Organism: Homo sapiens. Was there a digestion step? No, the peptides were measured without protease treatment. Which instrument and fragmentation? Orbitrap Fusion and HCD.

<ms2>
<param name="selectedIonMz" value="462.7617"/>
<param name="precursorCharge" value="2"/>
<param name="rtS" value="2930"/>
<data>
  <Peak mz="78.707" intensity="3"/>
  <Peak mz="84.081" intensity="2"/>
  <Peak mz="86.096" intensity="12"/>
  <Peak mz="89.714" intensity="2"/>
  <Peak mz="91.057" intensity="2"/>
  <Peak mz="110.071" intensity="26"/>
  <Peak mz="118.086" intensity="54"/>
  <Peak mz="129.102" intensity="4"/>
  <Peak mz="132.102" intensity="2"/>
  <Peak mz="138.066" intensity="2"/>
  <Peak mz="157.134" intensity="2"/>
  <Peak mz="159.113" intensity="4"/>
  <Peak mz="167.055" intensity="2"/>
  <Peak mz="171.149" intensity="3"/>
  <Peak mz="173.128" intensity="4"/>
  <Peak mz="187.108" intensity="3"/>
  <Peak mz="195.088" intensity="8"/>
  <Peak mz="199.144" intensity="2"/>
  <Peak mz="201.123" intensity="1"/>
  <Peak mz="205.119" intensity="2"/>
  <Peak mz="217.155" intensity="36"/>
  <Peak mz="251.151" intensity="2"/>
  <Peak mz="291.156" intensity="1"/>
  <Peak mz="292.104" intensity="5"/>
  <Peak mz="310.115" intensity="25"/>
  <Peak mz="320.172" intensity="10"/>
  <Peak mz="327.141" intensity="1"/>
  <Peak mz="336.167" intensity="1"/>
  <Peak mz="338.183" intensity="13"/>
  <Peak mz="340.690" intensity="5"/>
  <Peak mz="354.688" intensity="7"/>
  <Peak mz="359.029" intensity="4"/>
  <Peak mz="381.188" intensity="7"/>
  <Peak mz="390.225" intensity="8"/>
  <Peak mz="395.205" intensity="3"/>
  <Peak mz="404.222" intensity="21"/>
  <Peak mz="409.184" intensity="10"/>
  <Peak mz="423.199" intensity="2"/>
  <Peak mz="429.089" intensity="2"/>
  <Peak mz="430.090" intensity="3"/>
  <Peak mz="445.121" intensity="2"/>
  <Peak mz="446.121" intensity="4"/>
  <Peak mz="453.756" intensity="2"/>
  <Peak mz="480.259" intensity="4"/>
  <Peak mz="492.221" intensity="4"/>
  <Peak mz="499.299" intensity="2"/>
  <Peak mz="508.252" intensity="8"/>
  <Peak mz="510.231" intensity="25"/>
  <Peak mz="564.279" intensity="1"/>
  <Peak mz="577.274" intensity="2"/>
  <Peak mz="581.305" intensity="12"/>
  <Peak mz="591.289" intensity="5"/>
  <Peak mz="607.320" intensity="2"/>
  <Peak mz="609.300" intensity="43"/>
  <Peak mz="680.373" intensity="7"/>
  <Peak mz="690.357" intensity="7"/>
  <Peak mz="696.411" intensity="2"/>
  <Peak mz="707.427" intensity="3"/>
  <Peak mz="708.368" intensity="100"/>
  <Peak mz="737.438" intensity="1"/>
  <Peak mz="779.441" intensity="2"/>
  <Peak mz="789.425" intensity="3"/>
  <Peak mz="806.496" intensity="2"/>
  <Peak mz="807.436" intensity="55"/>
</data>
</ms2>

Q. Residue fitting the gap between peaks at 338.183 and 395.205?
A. The interval measures 57.022 and matches glycine (G), residue mass 57.021.

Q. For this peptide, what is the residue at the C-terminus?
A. V, that is, valine.

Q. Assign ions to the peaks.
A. 86.096 [imm. L/I]; 110.071 [imm. H]; 118.086 [y1]; 173.128 [a2]; 195.088 [internal HG]; 199.144 [y2-18]; 201.123 [b2]; 217.155 [y2]; 251.151 [internal IH]; 310.115 [internal HGD]; 320.172 [b3-18]; 338.183 [b3]; 354.688 [b7^2+]; 395.205 [b4]; 404.222 [b8^2+]; 409.184 [internal HGDV]; 423.199 [internal IHGD]; 453.756 [p-18^2+]; 492.221 [b5-18]; 510.231 [b5]; 581.305 [a6]; 591.289 [b6-18]; 609.300 [b6]; 680.373 [a7]; 690.357 [b7-18]; 708.368 [b7]; 779.441 [a8]; 789.425 [b8-18]; 807.436 [b8]

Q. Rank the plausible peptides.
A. SIHGDVVVV
Confidence: 99%